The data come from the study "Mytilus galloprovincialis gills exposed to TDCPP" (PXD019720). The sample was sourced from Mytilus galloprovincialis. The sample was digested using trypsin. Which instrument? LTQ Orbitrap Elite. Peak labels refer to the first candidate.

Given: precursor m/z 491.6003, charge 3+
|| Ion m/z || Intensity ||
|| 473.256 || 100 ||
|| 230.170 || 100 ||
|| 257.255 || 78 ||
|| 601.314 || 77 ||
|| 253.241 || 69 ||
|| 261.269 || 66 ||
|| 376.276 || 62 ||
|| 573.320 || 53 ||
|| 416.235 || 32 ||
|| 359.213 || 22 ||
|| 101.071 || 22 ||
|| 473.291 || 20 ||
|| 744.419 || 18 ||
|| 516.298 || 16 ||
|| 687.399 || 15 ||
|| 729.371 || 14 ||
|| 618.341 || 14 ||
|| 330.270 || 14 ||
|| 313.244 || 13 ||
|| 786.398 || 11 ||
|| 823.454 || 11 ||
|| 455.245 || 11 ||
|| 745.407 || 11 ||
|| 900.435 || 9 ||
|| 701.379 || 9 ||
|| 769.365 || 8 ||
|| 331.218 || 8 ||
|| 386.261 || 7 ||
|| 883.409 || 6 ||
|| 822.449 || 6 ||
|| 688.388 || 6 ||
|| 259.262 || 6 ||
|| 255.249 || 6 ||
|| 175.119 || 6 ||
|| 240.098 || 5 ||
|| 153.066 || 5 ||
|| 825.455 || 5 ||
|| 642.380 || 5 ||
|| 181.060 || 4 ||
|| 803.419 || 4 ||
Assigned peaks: [(376.276, "y1"), (687.399, "y4"), (744.419, "y5"), (359.213, "b1"), (416.235, "b2"), (473.256, "b3"), (601.314, "b4"), (729.371, "b5"), (786.398, "b6"), (900.435, "b7"), (473.291, "y2-NH3"), (455.245, "b3-H2O"), (769.365, "b6-NH3"), (883.409, "b7-NH3"), (331.218, "a1"), (573.320, "a4"), (701.379, "a5"), (101.071, "Q immonium"), (230.170, "tag ion")]
Interpretation: [TMT6plex]-EGGQQGNT[Dehydrated]NK[TMT6plex]
ID confidence: high
Modifications: a TMT 6/10/11-plex tag on the N-terminus, dehydration on T8 and a TMT 6/10/11-plex tag on K10; Molecular formula: C55[13C]8H103N17[15N]2O21; Theoretical neutral mass: 1471.7785 Da; Error: +0.4 ppm; Matched intensity: 63%; Bonds covered: 8 of 9; Protein's organism: Mytilus galloprovincialis; Precursor neutral mass: 1471.779 Da; Order taken from the database: T8-N9